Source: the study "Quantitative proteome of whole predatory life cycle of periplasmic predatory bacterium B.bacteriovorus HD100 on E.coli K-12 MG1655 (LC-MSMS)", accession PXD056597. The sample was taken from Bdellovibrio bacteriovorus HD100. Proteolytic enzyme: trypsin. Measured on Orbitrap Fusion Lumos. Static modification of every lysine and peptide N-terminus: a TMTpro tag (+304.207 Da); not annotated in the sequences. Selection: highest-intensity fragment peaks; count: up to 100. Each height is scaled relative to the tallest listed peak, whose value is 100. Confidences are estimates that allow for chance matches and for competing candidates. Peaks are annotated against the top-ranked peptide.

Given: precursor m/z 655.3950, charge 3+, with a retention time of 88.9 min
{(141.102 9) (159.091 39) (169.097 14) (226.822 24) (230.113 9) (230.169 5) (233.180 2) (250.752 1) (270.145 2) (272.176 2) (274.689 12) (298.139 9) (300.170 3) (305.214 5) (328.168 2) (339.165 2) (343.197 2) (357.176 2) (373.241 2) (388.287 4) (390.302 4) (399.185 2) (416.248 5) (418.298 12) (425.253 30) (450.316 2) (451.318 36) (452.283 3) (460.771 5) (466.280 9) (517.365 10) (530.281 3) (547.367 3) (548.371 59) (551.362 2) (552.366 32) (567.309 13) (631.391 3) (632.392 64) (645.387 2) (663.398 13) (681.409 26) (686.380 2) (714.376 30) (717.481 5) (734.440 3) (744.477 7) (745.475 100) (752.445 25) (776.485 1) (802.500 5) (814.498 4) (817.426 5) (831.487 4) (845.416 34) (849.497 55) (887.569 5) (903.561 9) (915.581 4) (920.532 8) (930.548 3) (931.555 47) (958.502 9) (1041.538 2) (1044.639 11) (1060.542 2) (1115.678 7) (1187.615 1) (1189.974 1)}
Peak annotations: y1 at 451.32 | y2 at 552.37 | y3 at 681.41 | y4 at 752.45 | y5 at 849.50 | y5++ at 425.25 | y6 at 920.53 | y6++ at 460.77 | b1 at 418.30 | b2 at 517.37 | b3 at 632.39 | b4 at 745.48 | b5 at 931.56 | b6 at 1044.64 | b7 at 1115.68 | y3-H2O at 663.40 | y4-H2O at 734.44 | y5-H2O at 831.49 | y5-H2O++ at 416.25 | a1 at 390.30 | a4 at 717.48 | a5 at 903.56 | internal AP-CO at 141.10 | internal AP at 169.10 | internal IW-CO at 272.18 | internal PAE at 298.14 | internal IW at 300.17 | internal PAET at 399.19 | imm W at 159.09 | cleaved tag at 305.21
Rank 1: IVDIWLAPAETK (prob. 99%)
PTMs: only the fixed ones
Elemental formula: C80[13C]14H152N16[15N]4O24
Theoretical neutral mass: 1963.1639 Da
Share of listed intensity explained: 68%
Cleavages seen: 11 of 11
Protein's organism: Bdellovibrio bacteriovorus
Observed mass: 1963.163 Da
Stretches of unproven order: none
Further peaks fit a co-eluting peptide: FDFMITQLDPK (3+, m/z 655.03): y2 at 548.37 | b2 at 567.31 | b3 at 714.38 | y4 at 776.49 | b4 at 845.42 | b5 at 958.50